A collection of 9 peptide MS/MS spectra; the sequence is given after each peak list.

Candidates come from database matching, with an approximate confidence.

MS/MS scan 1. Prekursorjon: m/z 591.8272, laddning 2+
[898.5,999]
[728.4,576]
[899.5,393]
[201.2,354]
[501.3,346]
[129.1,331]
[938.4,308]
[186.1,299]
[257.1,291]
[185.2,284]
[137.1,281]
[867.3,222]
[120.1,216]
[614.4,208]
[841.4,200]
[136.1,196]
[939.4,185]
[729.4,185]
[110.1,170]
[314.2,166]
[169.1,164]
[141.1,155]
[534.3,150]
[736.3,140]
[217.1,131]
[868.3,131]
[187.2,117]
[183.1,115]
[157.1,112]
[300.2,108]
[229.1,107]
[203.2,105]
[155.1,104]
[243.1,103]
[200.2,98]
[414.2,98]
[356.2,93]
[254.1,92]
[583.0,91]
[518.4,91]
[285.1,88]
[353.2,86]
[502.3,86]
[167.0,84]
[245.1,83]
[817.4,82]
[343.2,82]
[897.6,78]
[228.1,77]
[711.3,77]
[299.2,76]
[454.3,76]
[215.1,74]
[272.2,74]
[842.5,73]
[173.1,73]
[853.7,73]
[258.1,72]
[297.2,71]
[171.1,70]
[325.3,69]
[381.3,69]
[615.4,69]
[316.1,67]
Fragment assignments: b2 (129.1); y1-H2O (167.0); y1 (185.2); b3 (186.1); a4 (257.1); y2 (272.2); b4 (285.1); a5 (314.2); y3-H2O (325.3); y3 (343.2); y4 (414.2); y5 (501.3); y5 iso1 (502.3); prec-H2O²⁺ (583.0); y6 (614.4); y6 iso1 (615.4); y7 (728.4); y7 iso1 (729.4); y8 (841.4); y8 iso1 (842.5); y9 (898.5); y9 iso1 (899.5)
Candidates, best first:
1) AGGVGLNLSAASR(+10), confident, 99%
Share of listed intensity explained: 49% | Source protein: Helicase-like transcription factor (HLTF, Q14527) | Order not fixed by the main ion series: A1-G2

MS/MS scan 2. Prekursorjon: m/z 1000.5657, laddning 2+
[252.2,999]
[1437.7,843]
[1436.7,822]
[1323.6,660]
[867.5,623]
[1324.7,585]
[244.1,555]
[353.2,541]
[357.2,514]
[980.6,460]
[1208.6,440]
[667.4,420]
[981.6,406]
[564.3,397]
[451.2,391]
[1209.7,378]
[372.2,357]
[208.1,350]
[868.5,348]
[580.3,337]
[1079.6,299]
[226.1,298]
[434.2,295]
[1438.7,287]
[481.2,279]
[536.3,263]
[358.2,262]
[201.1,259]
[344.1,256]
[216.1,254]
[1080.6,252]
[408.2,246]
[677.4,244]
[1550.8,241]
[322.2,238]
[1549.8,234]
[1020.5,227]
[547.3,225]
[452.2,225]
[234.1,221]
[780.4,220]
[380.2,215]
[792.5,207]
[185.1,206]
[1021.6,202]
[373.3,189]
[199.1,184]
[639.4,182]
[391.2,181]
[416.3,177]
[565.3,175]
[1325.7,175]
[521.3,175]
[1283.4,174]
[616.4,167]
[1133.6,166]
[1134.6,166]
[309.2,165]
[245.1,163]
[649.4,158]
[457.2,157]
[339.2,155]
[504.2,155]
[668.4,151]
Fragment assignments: b2 (208.1); y2-H2O (234.1); y2 (252.2); b3 (322.2); y3 (353.2); b4-NH3 or y4-H2O (434.2); b4 (451.2); a5 (536.3); b5-NH3 (547.3); b5 (564.3); b5 iso1 (565.3); y5 (580.3); a6 or y6-H2O (649.4); y6 (667.4); y6 iso1 (668.4); b6 (677.4); y7 (780.4); b7 (792.5); y8 (867.5); y8 iso1 (868.5); y9 (980.6); b9 (1020.5); y10 (1079.6); y10 iso1 (1080.6); b10 (1133.6); y11 (1208.6); y11 iso1 (1209.7); y12 (1323.6); y12 iso1 (1324.7); y13 (1436.7); y13 iso1 (1437.7); y14 (1549.8); y14 iso1 (1550.8)
Candidates, best first:
1) AK(+8)NEILDEVISLSQVTPK(+8), confident, 99%
Share of listed intensity explained: 63% | Source protein: Dynamin-like GTPase OPA1, mitochondrial (OPA1, O60313) | Order not fixed by the main ion series: A1-K2, Q14-V15, P17-K18

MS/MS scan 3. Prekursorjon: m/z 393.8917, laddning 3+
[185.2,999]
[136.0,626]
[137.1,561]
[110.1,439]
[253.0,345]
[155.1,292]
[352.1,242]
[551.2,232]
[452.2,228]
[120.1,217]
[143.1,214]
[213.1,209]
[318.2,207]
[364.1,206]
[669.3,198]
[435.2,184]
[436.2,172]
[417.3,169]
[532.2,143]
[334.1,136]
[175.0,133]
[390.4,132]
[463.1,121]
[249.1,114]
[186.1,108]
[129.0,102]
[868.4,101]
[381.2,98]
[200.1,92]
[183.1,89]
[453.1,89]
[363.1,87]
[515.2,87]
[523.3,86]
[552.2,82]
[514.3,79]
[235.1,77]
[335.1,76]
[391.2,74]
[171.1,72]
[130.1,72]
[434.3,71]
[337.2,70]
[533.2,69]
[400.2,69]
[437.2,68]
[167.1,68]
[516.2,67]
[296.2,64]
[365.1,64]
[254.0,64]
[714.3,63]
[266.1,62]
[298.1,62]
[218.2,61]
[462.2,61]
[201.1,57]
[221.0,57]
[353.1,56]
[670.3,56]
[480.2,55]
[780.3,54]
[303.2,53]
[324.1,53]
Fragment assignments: imm H (110.1); imm Y (136.0); y1 (155.1); a2 (185.2); b2 (213.1); y2 (318.2); y3-NH3 (400.2); y3 (417.3); y7²⁺ (435.2); y4-H2O (514.3); y4 (532.2); y5 (669.3); y5 iso1 (670.3); y6-NH3 (780.3); y7 (868.4)
Candidates, best first:
1) VLVAQHDVYK(+8), confident, 99%
Share of listed intensity explained: 41% | Source protein: Electron transfer flavoprotein subunit alpha, mitochondrial (ETFA, P13804) | Order not fixed by the main ion series: V1-L2, A4-Q5

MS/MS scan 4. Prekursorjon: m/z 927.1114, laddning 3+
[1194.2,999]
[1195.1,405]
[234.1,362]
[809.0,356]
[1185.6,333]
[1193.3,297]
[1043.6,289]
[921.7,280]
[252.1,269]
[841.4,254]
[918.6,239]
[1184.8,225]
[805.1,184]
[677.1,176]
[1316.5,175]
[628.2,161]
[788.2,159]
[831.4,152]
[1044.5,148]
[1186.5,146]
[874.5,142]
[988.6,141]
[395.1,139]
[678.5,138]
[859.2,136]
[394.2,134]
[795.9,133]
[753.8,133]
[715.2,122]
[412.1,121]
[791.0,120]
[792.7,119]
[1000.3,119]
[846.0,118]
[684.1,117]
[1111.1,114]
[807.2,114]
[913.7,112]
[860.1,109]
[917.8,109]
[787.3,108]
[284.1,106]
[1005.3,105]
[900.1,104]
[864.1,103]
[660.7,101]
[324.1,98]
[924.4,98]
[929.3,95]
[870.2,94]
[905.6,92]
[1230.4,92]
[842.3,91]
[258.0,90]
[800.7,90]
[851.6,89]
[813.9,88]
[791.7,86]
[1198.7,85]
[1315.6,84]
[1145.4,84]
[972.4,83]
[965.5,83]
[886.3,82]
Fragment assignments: b3 (258.0); y2 (284.1); y3 (412.1); y5 (628.2); b7 (677.1); b8-H2O (787.3); b8-NH3 (788.2); y15²⁺ (791.7); b8 (805.1); b17-H2O²⁺ (831.4); y24³⁺ (841.4); y16²⁺ (859.2); y9 (972.4); y23²⁺ (1193.3); y13 (1315.6)
Candidates, best first:
1) AADK(+8)PADQGAEK(+8)HEGTGQSSGITDQEK(+8), confident, 99%
Share of listed intensity explained: 21% | Source protein: CCR4-NOT transcription complex subunit 10 (CNOT10, Q9H9A5) | Order not fixed by the main ion series: A1-D3, P5-D7, G9-E11, H13-E14, G15-Q18, S19-I22, T23-D24, E26-K27

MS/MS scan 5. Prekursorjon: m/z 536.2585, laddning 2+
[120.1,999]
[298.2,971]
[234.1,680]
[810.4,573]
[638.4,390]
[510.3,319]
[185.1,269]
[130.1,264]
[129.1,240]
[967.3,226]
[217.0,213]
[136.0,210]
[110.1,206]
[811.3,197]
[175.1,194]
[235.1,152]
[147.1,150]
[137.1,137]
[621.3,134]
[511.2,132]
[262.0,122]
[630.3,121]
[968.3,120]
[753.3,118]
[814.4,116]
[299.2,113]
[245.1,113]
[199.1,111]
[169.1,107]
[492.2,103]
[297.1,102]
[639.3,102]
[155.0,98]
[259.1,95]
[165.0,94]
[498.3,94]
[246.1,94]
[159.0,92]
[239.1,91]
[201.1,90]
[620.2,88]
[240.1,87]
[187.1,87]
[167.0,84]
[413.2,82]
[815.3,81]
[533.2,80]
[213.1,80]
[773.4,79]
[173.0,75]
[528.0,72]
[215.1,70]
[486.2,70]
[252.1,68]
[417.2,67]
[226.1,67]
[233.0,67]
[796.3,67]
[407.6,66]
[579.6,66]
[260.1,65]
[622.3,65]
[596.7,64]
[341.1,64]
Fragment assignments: imm F (120.1); y1-H2O (167.0); y1 (185.1); a2 (234.1); b2-NH3 (245.1); b2 (262.0); y2 (298.2); y3 (413.2); b4-NH3 (417.2); y4 (510.3); y4 iso1 (511.2); y5-NH3 (621.3); y5-NH3 iso1 (622.3); y5 (638.4); y5 iso1 (639.3); y6 (753.3); y7 (810.4); y7 iso1 (811.3)
Candidates, best first:
1) NFGDQPDIR(+10), confident, 99%
Share of listed intensity explained: 52% | Source protein: Splicing factor 3B subunit 3 (SF3B3, Q15393) | Order not fixed by the main ion series: N1-F2

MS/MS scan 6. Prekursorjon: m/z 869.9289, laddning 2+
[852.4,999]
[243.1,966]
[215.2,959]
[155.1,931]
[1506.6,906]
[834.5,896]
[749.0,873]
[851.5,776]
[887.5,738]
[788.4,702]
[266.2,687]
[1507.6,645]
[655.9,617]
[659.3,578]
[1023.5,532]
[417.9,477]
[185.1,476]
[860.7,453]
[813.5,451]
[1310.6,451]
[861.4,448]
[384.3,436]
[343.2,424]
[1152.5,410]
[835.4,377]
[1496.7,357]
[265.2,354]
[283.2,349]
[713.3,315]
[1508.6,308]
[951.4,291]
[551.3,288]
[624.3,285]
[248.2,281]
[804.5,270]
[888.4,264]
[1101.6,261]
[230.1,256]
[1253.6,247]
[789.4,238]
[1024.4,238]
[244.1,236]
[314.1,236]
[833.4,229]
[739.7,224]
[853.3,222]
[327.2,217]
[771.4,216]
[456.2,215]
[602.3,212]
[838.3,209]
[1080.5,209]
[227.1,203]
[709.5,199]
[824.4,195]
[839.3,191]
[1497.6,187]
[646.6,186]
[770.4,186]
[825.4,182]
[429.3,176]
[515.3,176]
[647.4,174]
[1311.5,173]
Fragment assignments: y1 (155.1); a2 (215.2); b2 (243.1); y2-H2O (265.2); y2 (283.2); b3 (314.1); y3 (384.3); b4 (429.3); y4 (515.3); y5 (602.3); y12²⁺ (655.9); y6 (659.3); y13²⁺ (713.3); y14²⁺ (749.0); y7-H2O (770.4); y7-NH3 (771.4); y7 (788.4); y7 iso1 (789.4); y15-H2O²⁺ (804.5); y15²⁺ (813.5); a8 (824.4); b8 (852.4); b8 iso1 (853.3); prec-H2O²⁺ (860.7); y8 (887.5); y8 iso1 (888.4); b9 (951.4); y9 (1023.5); y9 iso1 (1024.4); b10 (1080.5); y10 (1152.5); y11 (1253.6); y12 (1310.6); y12 iso1 (1311.5); y14 (1496.7); y14 iso1 (1497.6)
Candidates, best first:
1) LEADGTEK(+8)VEGSMTQK(+8), confident, 99%
Share of listed intensity explained: 60% | Source protein: Exocyst complex component 2 (EXOC2, Q96KP1) | Order not fixed by the main ion series: none

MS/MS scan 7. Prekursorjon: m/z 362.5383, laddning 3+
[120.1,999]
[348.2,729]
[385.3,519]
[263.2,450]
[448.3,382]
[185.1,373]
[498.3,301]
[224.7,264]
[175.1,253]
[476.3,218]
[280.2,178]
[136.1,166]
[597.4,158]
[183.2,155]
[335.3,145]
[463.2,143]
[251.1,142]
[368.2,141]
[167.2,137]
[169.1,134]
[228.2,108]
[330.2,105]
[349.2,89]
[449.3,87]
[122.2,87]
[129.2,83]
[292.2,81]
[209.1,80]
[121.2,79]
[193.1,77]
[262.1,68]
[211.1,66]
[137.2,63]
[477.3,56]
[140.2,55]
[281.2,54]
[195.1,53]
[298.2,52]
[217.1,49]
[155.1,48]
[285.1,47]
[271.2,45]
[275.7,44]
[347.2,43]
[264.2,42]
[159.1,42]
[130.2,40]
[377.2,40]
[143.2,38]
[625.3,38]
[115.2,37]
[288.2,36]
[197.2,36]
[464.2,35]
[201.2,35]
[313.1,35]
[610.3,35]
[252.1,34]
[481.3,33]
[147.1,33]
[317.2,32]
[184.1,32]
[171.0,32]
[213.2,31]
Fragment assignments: imm F (120.1); imm Y (136.1); y1-H2O (167.2); y1 (185.1); b2-H2O (262.1); b2-NH3 (263.2); b2 (280.2); y2-H2O (330.2); y2 (348.2); b3 (377.2); y3 (463.2); y3 iso1 (464.2); b4 (476.3); b4 iso1 (477.3); y4 (610.3)
Candidates, best first:
1) IR(+10)PVFDYR(+10), confident, 98%
Share of listed intensity explained: 45% | Source protein: Cap-specific mRNA (nucleoside-2'-O-)-methyltransferase 1 (CMTR1, Q8N1G2) | Order not fixed by the main ion series: I1-R2

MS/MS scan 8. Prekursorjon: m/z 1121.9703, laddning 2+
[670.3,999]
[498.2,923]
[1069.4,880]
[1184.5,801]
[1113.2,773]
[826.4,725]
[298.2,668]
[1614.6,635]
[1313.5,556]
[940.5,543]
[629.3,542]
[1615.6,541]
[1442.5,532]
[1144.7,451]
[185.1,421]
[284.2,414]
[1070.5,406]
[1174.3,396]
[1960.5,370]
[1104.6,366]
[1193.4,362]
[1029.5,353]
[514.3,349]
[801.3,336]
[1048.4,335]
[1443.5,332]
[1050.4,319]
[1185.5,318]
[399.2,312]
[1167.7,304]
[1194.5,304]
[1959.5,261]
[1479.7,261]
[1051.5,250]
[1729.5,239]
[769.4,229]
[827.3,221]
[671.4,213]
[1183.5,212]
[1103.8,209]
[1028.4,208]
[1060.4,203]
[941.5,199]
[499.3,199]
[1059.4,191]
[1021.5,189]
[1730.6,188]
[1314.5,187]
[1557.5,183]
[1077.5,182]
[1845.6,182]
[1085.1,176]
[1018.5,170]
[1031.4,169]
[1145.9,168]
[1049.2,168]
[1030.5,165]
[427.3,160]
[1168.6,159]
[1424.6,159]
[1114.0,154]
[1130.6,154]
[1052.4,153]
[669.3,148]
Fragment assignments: y1 (185.1); b2 (284.2); y2 (298.2); b3 (399.2); y3 (427.3); y4 (498.2); y4 iso1 (499.3); b4 (514.3); b5 (629.3); b6-NH3 (669.3); y6 (670.3); y6 iso1 (671.4); y7 (769.4); b7 (801.3); y8 (826.4); y8 iso1 (827.3); y9 (940.5); y9 iso1 (941.5); a9 (1031.4); y19²⁺ (1048.4); b9 (1059.4); y10 (1069.4); y10 iso1 (1070.5); prec-H2O²⁺ (1113.2); b10 (1174.3); y11 (1184.5); y11 iso1 (1185.5); y12 (1313.5); y12 iso1 (1314.5); y13-H2O (1424.6); y13 (1442.5); y13 iso1 (1443.5); y14 (1557.5); y15 (1614.6); y15 iso1 (1615.6); y16 (1729.5); y16 iso1 (1730.6); y18 (1959.5); y18 iso1 (1960.5)
Candidates, best first:
1) FK(+8)DDDGDEEDENGVGDAELR(+10), confident, 99%
Share of listed intensity explained: 73% | Source protein: Zinc finger CCHC domain-containing protein 8 (ZCCHC8, Q6NZY4) | Order not fixed by the main ion series: G15-D16

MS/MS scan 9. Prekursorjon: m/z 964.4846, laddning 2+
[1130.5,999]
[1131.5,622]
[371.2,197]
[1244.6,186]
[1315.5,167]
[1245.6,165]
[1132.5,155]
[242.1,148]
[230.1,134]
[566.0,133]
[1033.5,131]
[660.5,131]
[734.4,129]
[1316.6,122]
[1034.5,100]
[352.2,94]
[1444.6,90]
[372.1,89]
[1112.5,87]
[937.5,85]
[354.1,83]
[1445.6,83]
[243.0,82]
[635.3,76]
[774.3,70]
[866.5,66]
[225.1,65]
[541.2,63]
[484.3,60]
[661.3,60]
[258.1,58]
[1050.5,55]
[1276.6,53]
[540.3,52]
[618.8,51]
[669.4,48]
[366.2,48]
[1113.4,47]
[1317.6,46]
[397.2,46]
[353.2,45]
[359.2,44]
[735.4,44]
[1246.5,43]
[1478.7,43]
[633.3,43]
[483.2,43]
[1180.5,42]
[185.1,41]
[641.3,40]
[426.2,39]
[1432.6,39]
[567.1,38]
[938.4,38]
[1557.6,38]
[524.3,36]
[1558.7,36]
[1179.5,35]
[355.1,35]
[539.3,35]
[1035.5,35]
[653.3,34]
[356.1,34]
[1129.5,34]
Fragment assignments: y1 (185.1); b2-NH3 (225.1); b2 (242.1); b3-NH3 (354.1); y3 (359.2); b3 (371.2); b4 (484.3); y10²⁺ (566.0); y5 (635.3); y6 (734.4); y6 iso1 (735.4); y9 (1033.5); y9 iso1 (1034.5); y10-H2O (1112.5); y10 (1130.5); y10 iso1 (1131.5); y11 (1244.6); y11 iso1 (1245.6); b12-NH3 (1276.6); y12 (1315.5); y12 iso1 (1316.6); y13 (1444.6); y13 iso1 (1445.6); y14 (1557.6); y14 iso1 (1558.7)
Candidates, best first:
1) LQELEANPPSDVYLSSR(+10), confident, 99%
Share of listed intensity explained: 64% | Source protein: Lysine-specific histone demethylase 1A (KDM1A, O60341) | Order not fixed by the main ion series: L1-Q2, P9-D11, Y13-L14

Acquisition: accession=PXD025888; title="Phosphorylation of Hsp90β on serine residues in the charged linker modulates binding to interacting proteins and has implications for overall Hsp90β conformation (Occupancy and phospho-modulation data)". Organism(s): Homo sapiens. Instrument of acquisition: Orbitrap Fusion. The fragment scans are low resolution (about ±0.5 m/z).